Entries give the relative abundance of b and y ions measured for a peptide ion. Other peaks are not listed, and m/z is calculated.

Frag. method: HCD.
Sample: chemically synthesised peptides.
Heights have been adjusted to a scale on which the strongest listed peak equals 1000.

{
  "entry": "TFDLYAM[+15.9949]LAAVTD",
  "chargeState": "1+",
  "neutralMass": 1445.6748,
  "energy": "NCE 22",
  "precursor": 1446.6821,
  "mz": [711.335, 736.355, 807.392, 858.370, 971.454, 1042.491, 1113.529, 1212.597, 1313.645],
  "intensity": [118, 130, 82, 186, 355, 668, 987, 1000, 231],
  "ion": ["b6", "y7", "y8", "b7", "b8", "b9", "b10", "b11", "b12"]
}

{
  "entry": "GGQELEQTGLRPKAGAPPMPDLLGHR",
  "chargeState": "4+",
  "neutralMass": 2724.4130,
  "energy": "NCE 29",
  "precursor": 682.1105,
  "mz": [115.050, 175.119, 243.109, 298.187, 312.178, 369.199, 372.151, 404.227, 482.283, 485.235, 564.301, 566.800, 585.299, 595.367, 596.651, 614.278, 630.830, 640.332, 710.394, 747.736, 761.902, 785.430, 786.414, 797.421, 807.447, 828.444, 845.947, 938.488, 959.994, 1035.540, 1066.034],
  "intensity": [70, 170, 131, 46, 38, 258, 104, 891, 215, 80, 294, 288, 41, 139, 94, 72, 43, 47, 174, 106, 146, 163, 52, 434, 1000, 104, 68, 141, 299, 61, 106],
  "ion": ["b2", "y1", "b3", "y5++", "y2", "y3", "b4", "y7++", "y4", "b5", "b17+++", "y10++", "b11++", "y5", "b18+++", "b6", "y12++", "b19+++", "y6", "y21+++", "b15++", "y22+++", "b23+++", "b16++", "y7", "y23+++", "b17++", "y8", "b19++", "y9", "b21++"]
}

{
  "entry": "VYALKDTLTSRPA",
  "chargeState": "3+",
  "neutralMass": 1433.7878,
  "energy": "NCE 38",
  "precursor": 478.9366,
  "mz": [187.108, 263.139, 266.148, 334.176, 343.209, 430.241, 494.775, 531.289, 551.317, 586.835, 644.373, 668.367, 745.420, 791.430, 860.447, 988.542, 1101.626],
  "intensity": [323, 186, 49, 88, 38, 308, 253, 804, 64, 37, 287, 38, 515, 29, 1000, 285, 61],
  "ion": ["y2", "b2", "y5++", "b3", "y3", "y4", "y9++", "y5", "y10++", "y11++", "y6", "y12++", "y7", "b7", "y8", "y9", "y10"]
}

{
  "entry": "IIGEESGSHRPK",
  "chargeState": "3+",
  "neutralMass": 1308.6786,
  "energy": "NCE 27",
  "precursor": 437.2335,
  "mz": [147.113, 227.175, 244.166, 269.166, 284.197, 312.682, 341.193, 384.709, 400.267, 413.239, 449.230, 513.752, 533.767, 537.326, 542.263, 598.805, 624.358, 681.379, 768.411, 897.454, 1026.496, 1083.518],
  "intensity": [2, 61, 30, 2, 3, 2, 5, 33, 13, 1, 50, 22, 43, 17, 1000, 289, 11, 24, 28, 15, 1, 2],
  "ion": ["y1", "b2", "y2", "y4++", "b3", "y5++", "y6++", "y7++", "y3", "b4", "y8++", "y9++", "b10++", "y4", "y10++", "y11++", "y5", "y6", "y7", "y8", "y9", "y10"]
}

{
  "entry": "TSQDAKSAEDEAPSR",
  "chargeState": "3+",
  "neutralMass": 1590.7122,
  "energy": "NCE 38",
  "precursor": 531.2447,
  "mz": [175.119, 180.106, 189.087, 359.204, 430.241, 545.262, 559.283, 580.781, 638.294, 674.310, 803.353, 874.390, 961.422, 1089.517, 1160.554],
  "intensity": [226, 111, 366, 1000, 589, 152, 394, 129, 94, 457, 280, 355, 934, 108, 83],
  "ion": ["y1", "y3++", "b2", "y3", "y4", "y10++", "y5", "y11++", "y12++", "y6", "y7", "y8", "y9", "y10", "y11"]
}

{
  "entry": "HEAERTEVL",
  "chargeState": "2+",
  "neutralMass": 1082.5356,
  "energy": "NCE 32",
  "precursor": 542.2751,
  "mz": [132.102, 231.170, 267.109, 338.146, 362.672, 427.194, 476.728, 617.362, 623.290, 746.404, 817.441, 853.380, 946.484, 952.448],
  "intensity": [53, 29, 441, 26, 17, 451, 276, 69, 18, 94, 978, 147, 1000, 53],
  "ion": ["y1", "y2", "b2", "b3", "b6++", "b7++", "b8++", "y5", "b5", "y6", "y7", "b7", "y8", "b8"]
}

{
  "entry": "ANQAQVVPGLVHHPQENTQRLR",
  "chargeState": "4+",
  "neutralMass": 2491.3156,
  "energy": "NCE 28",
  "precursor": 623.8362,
  "mz": [186.087, 314.146, 385.183, 513.242, 562.305, 569.297, 571.307, 594.655, 612.310, 627.678, 639.837, 660.701, 703.387, 708.366, 727.066, 757.900, 891.480, 941.014, 990.548],
  "intensity": [96, 177, 88, 56, 49, 26, 110, 1000, 59, 409, 66, 120, 81, 90, 125, 44, 799, 112, 51],
  "ion": ["b2", "b3", "b4", "b5", "y14+++", "b16+++", "y9++", "y15+++", "b6", "y16+++", "y10++", "y17+++", "y18+++", "y11++", "y19+++", "y12++", "y15++", "y16++", "y17++"]
}

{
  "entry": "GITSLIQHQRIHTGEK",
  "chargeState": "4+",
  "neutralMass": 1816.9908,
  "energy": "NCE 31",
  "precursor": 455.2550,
  "mz": [147.113, 171.113, 272.160, 276.155, 286.145, 333.177, 369.200, 420.738, 434.225, 449.581, 484.767, 487.276, 516.286, 549.969, 553.297, 571.283, 617.326, 673.868, 684.367, 730.410, 773.926, 840.469, 968.527, 1105.586],
  "intensity": [500, 354, 62, 38, 34, 96, 38, 62, 213, 176, 161, 248, 287, 355, 613, 94, 578, 1000, 74, 754, 465, 42, 52, 44],
  "ion": ["y1", "b2", "b3", "y2", "y5++", "y3", "y9+++", "y7++", "y4", "y11+++", "y8++", "y12+++", "y13+++", "y14+++", "y9++", "y5", "y10++", "y11++", "y6", "y12++", "y13++", "y7", "y8", "y9"]
}

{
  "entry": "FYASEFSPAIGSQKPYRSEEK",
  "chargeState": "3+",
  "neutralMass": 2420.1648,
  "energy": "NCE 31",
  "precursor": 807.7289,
  "mz": [147.113, 276.155, 311.139, 382.176, 654.831, 711.373, 795.418, 838.934, 908.447, 912.468, 976.989, 1020.505, 1036.542, 1056.024, 1137.556, 1138.037, 1251.633, 1308.654, 1589.828],
  "intensity": [209, 74, 1000, 291, 138, 133, 989, 671, 440, 679, 201, 727, 127, 985, 94, 142, 65, 345, 136],
  "ion": ["y1", "y2", "b2", "b3", "y11++", "y12++", "y14++", "y15++", "y7", "y16++", "y17++", "y18++", "y8", "y19++", "y20++", "b20++", "y10", "y11", "y14"]
}

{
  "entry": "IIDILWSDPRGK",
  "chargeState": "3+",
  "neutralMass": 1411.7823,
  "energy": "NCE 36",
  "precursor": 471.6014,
  "mz": [147.113, 204.134, 227.175, 229.148, 342.202, 360.235, 423.217, 455.286, 457.288, 479.759, 572.315, 659.347, 845.426, 958.510, 1071.595],
  "intensity": [7, 5, 55, 60, 166, 6, 33, 18, 1000, 32, 13, 122, 171, 85, 6],
  "ion": ["y1", "y2", "b2", "y4++", "b3", "y3", "y7++", "b4", "y4", "y8++", "y5", "y6", "y7", "y8", "y9"]
}

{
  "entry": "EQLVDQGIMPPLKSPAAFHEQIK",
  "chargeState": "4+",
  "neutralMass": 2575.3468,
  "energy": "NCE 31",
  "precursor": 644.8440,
  "mz": [147.113, 258.108, 260.197, 315.171, 327.682, 371.193, 388.255, 401.216, 436.735, 470.261, 489.277, 517.298, 520.780, 521.628, 564.296, 565.308, 622.010, 628.343, 654.357, 664.696, 684.885, 687.359, 703.038, 733.412, 736.061, 770.368, 773.756, 781.938, 801.425, 847.458, 872.462, 883.452, 904.000, 932.511, 996.540, 1040.552, 1054.054, 1127.584, 1255.679, 1465.816],
  "intensity": [52, 243, 16, 16, 45, 82, 23, 32, 22, 19, 45, 48, 70, 392, 40, 93, 124, 32, 85, 80, 12, 15, 139, 137, 61, 52, 36, 1000, 39, 311, 33, 21, 27, 205, 26, 68, 77, 60, 15, 20],
  "ion": ["y1", "b2", "y2", "y8+++", "y5++", "b3", "y3", "y6++", "y7++", "b4", "y13+++", "y4", "y9++", "y14+++", "y10++", "y15+++", "y17+++", "y11++", "y5", "y18+++", "y12++", "b19+++", "y19+++", "y13++", "y20+++", "b7", "y21+++", "y14++", "y6", "y15++", "y7", "b8", "y16++", "y17++", "y18++", "y9", "y19++", "y10", "y11", "y13"]
}

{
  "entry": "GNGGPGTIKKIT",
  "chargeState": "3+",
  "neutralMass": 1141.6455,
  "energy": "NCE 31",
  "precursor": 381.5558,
  "mz": [120.066, 172.072, 233.150, 301.715, 361.245, 380.750, 429.276, 457.787, 486.298, 489.340, 703.471, 760.493],
  "intensity": [960, 281, 276, 117, 582, 203, 1000, 227, 214, 405, 130, 293],
  "ion": ["y1", "b2", "y2", "y5++", "y3", "y7++", "y8++", "y9++", "y10++", "y4", "y6", "y7"]
}

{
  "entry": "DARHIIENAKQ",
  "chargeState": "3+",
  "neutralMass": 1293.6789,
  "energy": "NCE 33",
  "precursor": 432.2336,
  "mz": [147.076, 187.071, 230.629, 240.619, 275.171, 295.151, 297.161, 343.172, 346.208, 351.693, 353.703, 418.225, 460.251, 475.246, 476.764, 480.231, 510.765, 554.815, 574.812, 589.294, 593.315, 702.378, 706.399, 815.462, 835.442, 949.485, 1020.522],
  "intensity": [878, 14, 3, 314, 261, 2, 385, 322, 98, 16, 157, 233, 100, 257, 3, 1000, 71, 5, 10, 144, 409, 63, 71, 5, 53, 48, 24],
  "ion": ["y1", "b2", "y4++", "b4++", "y2", "y5++", "b5++", "b3", "y3", "y6++", "b6++", "b7++", "y4", "b8++", "y8++", "b4", "b9++", "y9++", "b10++", "y5", "b5", "y6", "b6", "y7", "b7", "b8", "b9"]
}

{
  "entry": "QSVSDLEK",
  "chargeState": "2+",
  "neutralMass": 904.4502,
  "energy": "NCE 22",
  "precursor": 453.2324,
  "mz": [147.113, 216.098, 276.155, 296.153, 315.166, 345.687, 389.239, 402.198, 504.266, 517.225, 591.298, 630.309, 690.367, 777.399],
  "intensity": [190, 79, 114, 15, 23, 210, 203, 2, 285, 11, 1000, 2, 245, 94],
  "ion": ["y1", "b2", "y2", "y5++", "b3", "y6++", "y3", "b4", "y4", "b5", "y5", "b6", "y6", "y7"]
}